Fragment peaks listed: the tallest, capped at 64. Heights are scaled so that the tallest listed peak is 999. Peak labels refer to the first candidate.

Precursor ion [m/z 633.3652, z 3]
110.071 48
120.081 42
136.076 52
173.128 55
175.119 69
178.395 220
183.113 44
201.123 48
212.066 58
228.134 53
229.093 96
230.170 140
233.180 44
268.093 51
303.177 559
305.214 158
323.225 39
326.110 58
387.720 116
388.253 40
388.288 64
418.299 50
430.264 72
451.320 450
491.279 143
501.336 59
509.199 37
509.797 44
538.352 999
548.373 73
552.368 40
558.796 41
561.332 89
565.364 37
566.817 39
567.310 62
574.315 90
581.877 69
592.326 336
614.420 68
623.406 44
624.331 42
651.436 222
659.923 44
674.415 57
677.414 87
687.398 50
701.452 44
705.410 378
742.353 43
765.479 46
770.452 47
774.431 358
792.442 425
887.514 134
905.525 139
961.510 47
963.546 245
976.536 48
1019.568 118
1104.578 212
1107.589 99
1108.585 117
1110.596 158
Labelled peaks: 451.320: y1 | 538.352: y2 | 651.436: y3 | 765.479: y4 | 491.279: b2 | 592.326: b3 | 705.410: b4 | 792.442: b5 | 905.525: b6 | 1019.568: b7 | 976.536: y6-NH3 | 574.315: b3-H2O | 687.398: b4-H2O | 774.431: b5-H2O | 887.514: b6-H2O | 677.414: a4 | 173.128: int(LS-CO) | 183.113: int(LS-H2O) | 201.123: int(LS) | 228.134: int(LN) | 229.093: int(NN) | 305.214: tag ion
Candidates, best first:
  [TMTpro]-GETLSLNNNISK[TMTpro] - 99%
Calculated monoisotopic mass: 1897.0766 Da
Explained intensity: 56%
Backbone bonds with an ion: 10 of 11
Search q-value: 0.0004
Protein: Protein AIR2 (AIR2, Q12476)

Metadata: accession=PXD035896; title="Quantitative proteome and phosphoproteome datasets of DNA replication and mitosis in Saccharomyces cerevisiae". The sample was sourced from Saccharomyces cerevisiae. Recorded for this sample: strain: W303; material: cells; genotype: wild type; medium: YEPD (yeast extract, peptone, glucose); method: TMT isobaric labelling. The digest was prepared with trypsin. The spectra were recorded with HCD fragmentation.